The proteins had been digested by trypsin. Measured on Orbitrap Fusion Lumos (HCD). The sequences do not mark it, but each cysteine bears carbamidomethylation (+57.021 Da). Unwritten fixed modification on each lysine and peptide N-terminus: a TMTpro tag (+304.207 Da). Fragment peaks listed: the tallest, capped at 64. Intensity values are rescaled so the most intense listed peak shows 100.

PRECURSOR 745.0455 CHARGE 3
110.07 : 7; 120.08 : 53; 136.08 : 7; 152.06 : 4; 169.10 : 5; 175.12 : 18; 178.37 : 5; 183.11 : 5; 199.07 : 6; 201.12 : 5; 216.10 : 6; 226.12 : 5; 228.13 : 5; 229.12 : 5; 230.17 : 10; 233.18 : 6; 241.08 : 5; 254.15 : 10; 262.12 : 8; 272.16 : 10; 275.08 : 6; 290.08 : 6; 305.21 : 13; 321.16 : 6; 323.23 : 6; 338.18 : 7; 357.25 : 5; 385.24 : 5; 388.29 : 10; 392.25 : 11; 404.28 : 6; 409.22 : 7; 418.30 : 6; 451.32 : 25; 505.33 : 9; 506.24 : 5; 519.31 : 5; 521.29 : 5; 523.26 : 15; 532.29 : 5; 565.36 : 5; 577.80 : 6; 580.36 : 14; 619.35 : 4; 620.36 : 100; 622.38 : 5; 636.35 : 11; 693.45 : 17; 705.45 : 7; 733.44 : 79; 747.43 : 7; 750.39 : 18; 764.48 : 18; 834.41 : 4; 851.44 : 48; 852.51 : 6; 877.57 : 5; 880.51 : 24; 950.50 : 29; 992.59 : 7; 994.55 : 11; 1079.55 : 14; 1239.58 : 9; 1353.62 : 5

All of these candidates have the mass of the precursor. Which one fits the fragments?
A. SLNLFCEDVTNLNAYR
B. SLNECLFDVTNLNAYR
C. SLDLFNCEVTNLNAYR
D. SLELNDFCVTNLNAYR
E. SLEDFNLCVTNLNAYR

Best fit: C
Matched b and y ions per candidate: 10 for A, 10 for B, 17 for C, 10 for D and 10 for E.

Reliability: 99%
What each peak is: 120.08 is imm F; 136.08 is imm Y; 175.12 is y1; 183.11 is VT-H2O internal; 201.12 is VT internal; 216.10 is TN internal; 228.13 is NL internal; 229.12 is LD internal; 262.12 is FN internal; 275.08 is NC internal; 290.08 is CE internal; 305.21 is whole tag; 321.16 is y2-NH3; 338.18 is y2; 392.25 is b1; 409.22 is y3; 505.33 is b2; 506.24 is y4-NH3; 523.26 is y4; 620.36 is b3; 636.35 is y5; 705.45 is a4; 733.44 is b4; 750.39 is y6; 834.41 is y7-NH3; 851.44 is y7; 852.51 is a5; 880.51 is b5; 950.50 is y8; 994.55 is b6; 1079.55 is y9; 1239.58 is y10; 1353.62 is y11